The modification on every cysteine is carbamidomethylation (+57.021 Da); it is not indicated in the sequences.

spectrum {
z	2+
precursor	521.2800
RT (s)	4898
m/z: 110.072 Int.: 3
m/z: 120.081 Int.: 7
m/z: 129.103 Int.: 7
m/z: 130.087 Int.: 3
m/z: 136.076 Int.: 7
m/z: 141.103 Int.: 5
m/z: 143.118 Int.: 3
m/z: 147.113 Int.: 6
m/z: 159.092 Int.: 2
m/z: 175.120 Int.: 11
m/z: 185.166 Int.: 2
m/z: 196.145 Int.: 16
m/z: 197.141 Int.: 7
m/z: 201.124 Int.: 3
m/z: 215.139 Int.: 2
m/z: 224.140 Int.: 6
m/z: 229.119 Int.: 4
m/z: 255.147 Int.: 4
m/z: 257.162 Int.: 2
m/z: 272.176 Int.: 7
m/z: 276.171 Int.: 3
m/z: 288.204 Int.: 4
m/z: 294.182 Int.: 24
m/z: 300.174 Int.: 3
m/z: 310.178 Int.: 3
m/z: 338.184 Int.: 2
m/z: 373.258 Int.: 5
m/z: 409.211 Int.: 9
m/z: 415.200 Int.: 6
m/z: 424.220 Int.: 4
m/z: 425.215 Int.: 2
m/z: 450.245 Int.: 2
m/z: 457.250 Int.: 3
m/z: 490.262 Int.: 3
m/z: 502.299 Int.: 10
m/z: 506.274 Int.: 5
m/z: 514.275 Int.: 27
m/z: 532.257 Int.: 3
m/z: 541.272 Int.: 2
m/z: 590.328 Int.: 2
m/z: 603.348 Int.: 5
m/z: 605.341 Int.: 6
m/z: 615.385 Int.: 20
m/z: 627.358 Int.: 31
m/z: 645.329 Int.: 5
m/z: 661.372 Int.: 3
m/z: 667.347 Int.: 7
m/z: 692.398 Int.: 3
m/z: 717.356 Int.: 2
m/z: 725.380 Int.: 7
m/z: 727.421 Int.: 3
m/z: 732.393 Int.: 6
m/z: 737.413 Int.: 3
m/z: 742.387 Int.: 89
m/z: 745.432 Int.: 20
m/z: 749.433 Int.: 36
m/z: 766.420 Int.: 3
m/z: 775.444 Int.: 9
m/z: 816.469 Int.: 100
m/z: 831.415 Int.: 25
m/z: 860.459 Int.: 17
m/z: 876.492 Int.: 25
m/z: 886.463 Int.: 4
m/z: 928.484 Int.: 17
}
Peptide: LWDIGGQPR
Probability: 50%
Next best: IWDIGGQPR (50%)
Neutral mass: 1040.545 Da
Peaks accounted for (top candidate): 175.120 = y1 | 272.176 = y2 | 457.250 = y4 | 514.275 = y5 | 627.358 = y6 | 742.387 = y7 | 300.174 = b2 | 415.200 = b3 | 255.147 = y2-NH3 | 159.092 = immonium W

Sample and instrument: The study covers Homo sapiens and Toxoplasma gondii RH. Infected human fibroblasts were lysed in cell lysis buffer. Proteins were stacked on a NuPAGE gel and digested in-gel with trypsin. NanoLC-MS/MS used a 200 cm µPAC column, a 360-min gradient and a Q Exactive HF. Recorded for this sample: strain: RH AP2XII-1 mAID / AP2XI-2 mAID; material: infected human foreskin fibroblast cells; genotype: AP2XII-1 and AP2XI-2 conditional double knockdown (auxin-inducible degron); treatment: indole-3-acetic acid (AP2 depletion); time: 48 h; medium: DMEM with 10% fetal bovine serum. Proteins were subjected to digestion with trypsin. The peptides were measured on Q Exactive HF.